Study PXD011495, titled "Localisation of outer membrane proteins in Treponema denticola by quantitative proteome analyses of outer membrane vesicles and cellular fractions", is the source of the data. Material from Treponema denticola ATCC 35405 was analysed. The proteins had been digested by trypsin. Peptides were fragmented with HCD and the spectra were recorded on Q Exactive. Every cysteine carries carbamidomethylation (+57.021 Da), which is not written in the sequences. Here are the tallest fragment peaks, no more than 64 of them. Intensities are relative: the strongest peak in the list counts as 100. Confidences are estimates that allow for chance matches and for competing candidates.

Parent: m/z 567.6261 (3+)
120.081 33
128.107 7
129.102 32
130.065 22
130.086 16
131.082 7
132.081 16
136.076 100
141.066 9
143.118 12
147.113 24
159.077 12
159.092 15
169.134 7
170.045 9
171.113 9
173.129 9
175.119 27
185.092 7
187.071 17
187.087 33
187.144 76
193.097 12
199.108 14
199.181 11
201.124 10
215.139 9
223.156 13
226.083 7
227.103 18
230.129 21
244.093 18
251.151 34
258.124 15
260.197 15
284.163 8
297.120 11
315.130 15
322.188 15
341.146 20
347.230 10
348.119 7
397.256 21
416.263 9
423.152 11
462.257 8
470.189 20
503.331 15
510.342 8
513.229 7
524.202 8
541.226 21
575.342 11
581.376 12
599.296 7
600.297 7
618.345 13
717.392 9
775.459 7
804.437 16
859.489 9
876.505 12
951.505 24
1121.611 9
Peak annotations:
175.119: y1 +R
503.331: y4 +TVK
804.437: y6 +WD
951.505: y7 +F
1121.611: y9 +GI
215.139: b2 +TI
187.144: a2
423.152: internal DSYG
120.081: imm. F
136.076: imm. Y
159.092: imm. W
Matches:
- TIDSYGIFWDTVKR (confidence 99%)
Molecular formula: C79H117N19O23
Calculated mass: 1699.8570 Da
Precursor mass error: -0.3 ppm
Matched intensity: 32%
Bonds covered: 6 of 13
Organism: Treponema denticola